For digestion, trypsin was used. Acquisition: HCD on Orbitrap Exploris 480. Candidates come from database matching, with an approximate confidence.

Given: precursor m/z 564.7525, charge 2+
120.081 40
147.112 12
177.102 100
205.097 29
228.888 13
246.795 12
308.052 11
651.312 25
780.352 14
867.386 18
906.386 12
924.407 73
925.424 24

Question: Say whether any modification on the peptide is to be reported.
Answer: No, there is none to report.

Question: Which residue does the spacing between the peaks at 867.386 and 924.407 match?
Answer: That is a gap of 57.021, so it matches glycine (G) (residue mass 57.021).

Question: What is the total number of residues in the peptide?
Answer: The peptide has 11 residues.

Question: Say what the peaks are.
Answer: 120.08 F immonium, 147.11 y(1), 177.10 a(2), 205.10 b(2), 651.31 y(6), 780.35 y(7), 867.39 y(8), 924.41 y(9)

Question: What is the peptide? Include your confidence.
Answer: GFGSENTSAMK (firm)

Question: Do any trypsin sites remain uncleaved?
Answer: None.